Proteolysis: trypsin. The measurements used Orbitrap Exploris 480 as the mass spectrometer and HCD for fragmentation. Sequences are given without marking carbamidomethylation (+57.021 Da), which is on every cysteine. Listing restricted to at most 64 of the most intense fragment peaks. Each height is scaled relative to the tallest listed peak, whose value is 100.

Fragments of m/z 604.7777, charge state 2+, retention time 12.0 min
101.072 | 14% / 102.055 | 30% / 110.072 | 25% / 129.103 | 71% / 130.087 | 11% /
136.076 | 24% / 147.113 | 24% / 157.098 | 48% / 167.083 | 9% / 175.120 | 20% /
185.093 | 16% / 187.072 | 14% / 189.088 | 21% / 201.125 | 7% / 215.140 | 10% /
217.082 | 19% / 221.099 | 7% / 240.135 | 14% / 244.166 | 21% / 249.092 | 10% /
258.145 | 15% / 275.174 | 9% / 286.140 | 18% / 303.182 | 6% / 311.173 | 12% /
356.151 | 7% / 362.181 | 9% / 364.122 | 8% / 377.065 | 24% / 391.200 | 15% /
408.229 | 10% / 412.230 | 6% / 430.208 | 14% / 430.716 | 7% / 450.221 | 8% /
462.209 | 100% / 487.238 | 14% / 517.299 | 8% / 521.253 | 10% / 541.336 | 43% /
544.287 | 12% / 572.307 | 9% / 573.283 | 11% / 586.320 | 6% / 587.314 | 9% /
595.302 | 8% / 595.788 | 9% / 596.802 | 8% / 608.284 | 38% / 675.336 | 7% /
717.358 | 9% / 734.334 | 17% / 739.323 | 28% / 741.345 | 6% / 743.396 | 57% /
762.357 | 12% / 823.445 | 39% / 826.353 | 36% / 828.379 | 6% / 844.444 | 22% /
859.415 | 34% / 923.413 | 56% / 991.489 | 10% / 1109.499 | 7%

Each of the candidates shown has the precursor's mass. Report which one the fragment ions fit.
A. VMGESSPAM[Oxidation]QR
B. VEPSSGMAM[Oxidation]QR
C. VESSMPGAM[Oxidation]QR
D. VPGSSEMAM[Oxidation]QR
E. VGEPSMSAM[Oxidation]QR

E, VGEPSMSAM[Oxidation]QR.

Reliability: secure, 99%
Matched peaks: 175.120 y1+ +R, 303.182 y2+ +Q, 450.221 y3+ +M[Oxidation], 521.253 y4+ +A, 608.284 y5+ +S, 739.323 y6+ +M, 826.353 y7+ +S, 923.413 y8+ +P, 462.209 y8++, 157.098 b2+ +VG, 286.140 b3+ +E, 544.287 y5-CH4SO+, 762.357 y7-CH4SO+, 859.415 y8-CH4SO+, 430.208 y8-CH4SO++, 129.103 a2+, 258.145 a3+, 101.072 imm Q, 102.055 imm E